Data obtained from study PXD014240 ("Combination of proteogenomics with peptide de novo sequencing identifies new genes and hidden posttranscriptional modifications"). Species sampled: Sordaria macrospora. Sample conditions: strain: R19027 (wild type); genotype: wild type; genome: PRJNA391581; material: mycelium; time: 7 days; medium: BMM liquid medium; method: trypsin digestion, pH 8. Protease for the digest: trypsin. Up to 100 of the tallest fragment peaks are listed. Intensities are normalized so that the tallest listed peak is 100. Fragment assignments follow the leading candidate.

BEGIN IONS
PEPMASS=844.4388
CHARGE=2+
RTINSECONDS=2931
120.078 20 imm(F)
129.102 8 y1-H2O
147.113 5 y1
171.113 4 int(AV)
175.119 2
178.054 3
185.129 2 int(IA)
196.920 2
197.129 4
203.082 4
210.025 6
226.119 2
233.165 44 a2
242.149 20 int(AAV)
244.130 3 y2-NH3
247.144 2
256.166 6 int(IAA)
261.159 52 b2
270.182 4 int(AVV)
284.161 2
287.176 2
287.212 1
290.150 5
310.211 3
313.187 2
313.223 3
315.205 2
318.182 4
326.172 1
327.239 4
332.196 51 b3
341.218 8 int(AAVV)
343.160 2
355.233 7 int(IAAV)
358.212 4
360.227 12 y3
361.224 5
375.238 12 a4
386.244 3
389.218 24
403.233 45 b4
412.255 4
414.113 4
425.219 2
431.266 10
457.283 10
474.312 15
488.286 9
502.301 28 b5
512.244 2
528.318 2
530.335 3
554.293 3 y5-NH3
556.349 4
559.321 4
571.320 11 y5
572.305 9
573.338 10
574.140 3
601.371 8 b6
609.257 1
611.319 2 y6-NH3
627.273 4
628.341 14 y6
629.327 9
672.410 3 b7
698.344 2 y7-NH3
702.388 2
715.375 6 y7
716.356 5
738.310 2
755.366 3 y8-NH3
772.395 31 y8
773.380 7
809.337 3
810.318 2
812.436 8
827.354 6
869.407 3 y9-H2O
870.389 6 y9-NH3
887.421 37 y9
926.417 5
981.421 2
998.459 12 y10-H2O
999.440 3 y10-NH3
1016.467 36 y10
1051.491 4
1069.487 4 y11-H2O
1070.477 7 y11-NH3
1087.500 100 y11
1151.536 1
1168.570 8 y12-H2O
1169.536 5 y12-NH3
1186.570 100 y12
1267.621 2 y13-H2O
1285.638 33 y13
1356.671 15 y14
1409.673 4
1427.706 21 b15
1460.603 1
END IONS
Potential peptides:
1. FIAAVVAEN[Deamidated]GSGPNVNK, probability 70%
2. FIAAVVAENGSGPNVN[Deamidated]K, probability 15%
3. FIAAVVAENGSGPN[Deamidated]VNK, probability 10%
Protein: Profilin (SMACR_00958, A0A8S8ZRR2)
Species: Sordaria macrospora
Measured neutral mass: 1686.863 Da